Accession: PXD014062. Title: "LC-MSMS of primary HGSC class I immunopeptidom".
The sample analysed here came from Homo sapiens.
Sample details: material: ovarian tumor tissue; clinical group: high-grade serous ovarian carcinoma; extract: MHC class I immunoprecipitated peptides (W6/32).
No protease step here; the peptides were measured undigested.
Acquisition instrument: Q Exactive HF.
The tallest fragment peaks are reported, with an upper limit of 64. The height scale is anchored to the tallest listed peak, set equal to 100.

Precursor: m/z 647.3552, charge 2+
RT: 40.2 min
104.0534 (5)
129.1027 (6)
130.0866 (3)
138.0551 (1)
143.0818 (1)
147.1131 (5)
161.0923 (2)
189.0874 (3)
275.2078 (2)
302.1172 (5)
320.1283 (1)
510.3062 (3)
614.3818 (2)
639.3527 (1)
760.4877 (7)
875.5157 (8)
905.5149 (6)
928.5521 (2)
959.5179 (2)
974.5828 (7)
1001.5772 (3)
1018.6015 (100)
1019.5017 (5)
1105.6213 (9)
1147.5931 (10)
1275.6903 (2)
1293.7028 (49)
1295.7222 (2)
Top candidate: STMVDVRVMKK [0.99]
Formula: C54H100N16O16S2; Precursor mass error: +1.1 ppm; Cleavages seen: 6 of 10; Protein's organism: Homo sapiens; Order not fixed by the main ion series: S1-T2, V6-M9
Ions assigned: 1293.7028 (precursor) | 1147.5931 (b10) | 1105.6213 (y9) | 875.5157 (y7) | 974.5828 (y8) | 760.4877 (y6) | 129.1027 (y1-H2O) | 302.1172 (b3-H2O) | 1019.5017 (b9) | 147.1131 (y1) | 104.0534 (imm(M)) | 189.0874 (b2) | 130.0866 (y1-NH3) | 161.0923 (a2) | 275.2078 (y2) | 320.1283 (b3)